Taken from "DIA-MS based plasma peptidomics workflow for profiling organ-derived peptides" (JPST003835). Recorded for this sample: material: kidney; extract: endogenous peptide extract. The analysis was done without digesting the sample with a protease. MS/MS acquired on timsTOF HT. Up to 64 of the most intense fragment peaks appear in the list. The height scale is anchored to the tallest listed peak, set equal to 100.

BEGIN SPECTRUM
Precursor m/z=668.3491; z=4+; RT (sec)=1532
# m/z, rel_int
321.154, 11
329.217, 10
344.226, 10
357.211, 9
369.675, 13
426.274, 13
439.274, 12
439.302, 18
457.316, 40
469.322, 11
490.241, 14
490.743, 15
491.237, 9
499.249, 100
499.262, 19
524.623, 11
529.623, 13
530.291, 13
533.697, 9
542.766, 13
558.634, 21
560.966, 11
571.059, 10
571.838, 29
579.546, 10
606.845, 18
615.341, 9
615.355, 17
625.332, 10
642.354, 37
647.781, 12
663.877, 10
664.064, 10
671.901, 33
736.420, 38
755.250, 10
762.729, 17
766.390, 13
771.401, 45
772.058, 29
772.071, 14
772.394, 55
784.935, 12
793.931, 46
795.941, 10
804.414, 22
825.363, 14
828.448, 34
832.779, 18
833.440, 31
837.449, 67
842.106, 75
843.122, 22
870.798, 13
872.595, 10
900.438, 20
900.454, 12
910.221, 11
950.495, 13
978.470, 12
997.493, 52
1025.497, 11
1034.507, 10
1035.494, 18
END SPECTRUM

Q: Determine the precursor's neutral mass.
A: By the relation M = (m/z − 1.00728) × 4, M is 2669.367 Da.

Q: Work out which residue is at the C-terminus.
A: It is glutamine (Q).

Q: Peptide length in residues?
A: Residue count: 23.

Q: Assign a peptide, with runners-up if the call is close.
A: KSKLPLGRFDSLEDSPEEREPLQ (very high, 99%)

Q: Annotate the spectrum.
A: y(8)^2 at 499.249 | b(22)^3 at 842.106 | b(15)^2 at 837.449 | b(20)^3 iso1 at 772.394 | y(8) at 997.493 | b(14)^2 at 793.931 | y(6) at 771.401 | b(4) at 457.316 | b(13)^2 at 736.420 | y(5) at 642.354 | b(15)-H2O^2 at 828.448 | b(12)^2 at 671.901 | b(20)^3 at 772.058 | b(10)^2 at 571.838 | b(21)^3 at 804.414 | b(15)^3 at 558.634 | y(7) at 900.438 | b(11)-NH3^2 at 606.845 | b(4)-H2O at 439.302 | b(11)^2 at 615.355 | y(8)-NH3^2 at 490.743 | y(8)-H2O^2 at 490.241 | b(17)^2 at 950.495 | y(9)^2 at 542.766 | internal SKLP at 426.274 | b(14)^3 at 529.623 | b(14)-H2O^2 at 784.935 | y(5)-NH3 at 625.332 | b(3) at 344.226 | internal SKL at 329.217 | y(3) at 357.211